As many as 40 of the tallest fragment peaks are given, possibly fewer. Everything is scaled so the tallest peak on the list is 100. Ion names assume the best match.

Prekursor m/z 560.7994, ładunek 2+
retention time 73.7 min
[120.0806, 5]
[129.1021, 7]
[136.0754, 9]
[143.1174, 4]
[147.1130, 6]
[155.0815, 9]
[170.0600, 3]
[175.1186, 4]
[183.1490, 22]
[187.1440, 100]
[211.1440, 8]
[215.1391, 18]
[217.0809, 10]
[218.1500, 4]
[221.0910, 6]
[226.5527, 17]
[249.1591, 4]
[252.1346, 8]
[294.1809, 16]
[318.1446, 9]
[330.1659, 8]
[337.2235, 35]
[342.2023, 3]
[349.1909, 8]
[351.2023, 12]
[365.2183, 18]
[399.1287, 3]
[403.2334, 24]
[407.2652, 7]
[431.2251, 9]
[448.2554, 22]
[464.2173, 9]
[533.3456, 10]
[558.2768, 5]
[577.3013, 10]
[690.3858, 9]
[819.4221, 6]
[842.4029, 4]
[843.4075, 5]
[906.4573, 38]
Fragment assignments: 129.1021 y1-H2O | 147.1130 y1 | 187.1440 a2 | 215.1391 b2 | 217.0809 internal-SE | 218.1500 y2 | 330.1659 internal-LSE | 342.2023 internal-IID | 349.1909 y3 | 464.2173 y4 | 577.3013 y5 | 690.3858 y6 | 819.4221 y7 | 906.4573 y8
Proposed sequence: TLSEIIDMAK, very strong
Formula: C48H85N11O17S | Monoisotopic mass: 1119.5846 Da | Share of listed intensity explained: 46% | Bond coverage: 8 of 9 | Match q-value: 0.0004 | Protein match: Phosphate butyryltransferase (CBS1_07980, A0ABX5QTS6) | Neutral mass: 1119.584 Da

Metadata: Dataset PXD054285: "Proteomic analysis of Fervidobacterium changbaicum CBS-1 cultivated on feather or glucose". Sample organism: Fervidobacterium changbaicum. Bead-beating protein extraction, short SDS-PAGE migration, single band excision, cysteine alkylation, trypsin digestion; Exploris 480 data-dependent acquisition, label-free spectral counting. Experimental condition: strain: CBS-1; genome: CP026721. Protease for the digest: trypsin. Note that the instrument was Orbitrap Exploris 480.